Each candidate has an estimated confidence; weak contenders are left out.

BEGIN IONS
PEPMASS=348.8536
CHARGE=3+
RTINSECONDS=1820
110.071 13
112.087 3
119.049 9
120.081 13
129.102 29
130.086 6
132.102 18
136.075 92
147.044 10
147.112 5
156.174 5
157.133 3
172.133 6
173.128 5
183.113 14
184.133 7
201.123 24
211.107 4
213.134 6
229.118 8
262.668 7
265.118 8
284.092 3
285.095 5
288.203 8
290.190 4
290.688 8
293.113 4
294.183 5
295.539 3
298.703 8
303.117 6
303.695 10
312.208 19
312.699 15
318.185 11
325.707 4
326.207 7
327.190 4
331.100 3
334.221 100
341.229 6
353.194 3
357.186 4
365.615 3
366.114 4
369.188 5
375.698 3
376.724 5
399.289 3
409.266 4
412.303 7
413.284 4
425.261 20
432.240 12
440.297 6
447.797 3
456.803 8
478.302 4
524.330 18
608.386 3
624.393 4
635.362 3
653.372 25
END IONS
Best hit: YEVEVHRL (confident)
Modified residues: none; Molecular formula: C47H73N13O14; Calculated monoisotopic mass: 1043.5400 Da; Precursor error: -1.0 ppm; Share of listed intensity explained: 38%; Backbone bonds with an ion: 6 of 7; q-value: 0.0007; Protein: Protein O-linked-mannose beta-1,2-N-acetylglucosaminyltransferase 1 (POMGNT1, Q8WZA1); Location: 541-548; Organism: Homo sapiens; Order taken from the database: Y1-E2
Annotation: 110.071 H immonium, 112.087 R-NH3 immonium, 132.102 y1, 136.075 Y immonium, 213.134 y3++, 262.668 y4++, 265.118 a2, 288.203 y2, 293.113 b2, 318.185 y5-H2O++, 327.190 y5++, 376.724 y6++, 425.261 y3, 432.240 y7-H2O++, 524.330 y4, 635.362 y5-H2O, 653.372 y5

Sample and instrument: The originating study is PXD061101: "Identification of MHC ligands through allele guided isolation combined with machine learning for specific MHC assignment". Sample from Homo sapiens. Experimental condition: strain: LP-1; material: cell line MHC class I immunopeptides; extract: 50% acetonitrile C18 elution. The peptides were not produced by a protease digestion step. The fragmentation method was HCD, and the measurements were made on Q Exactive.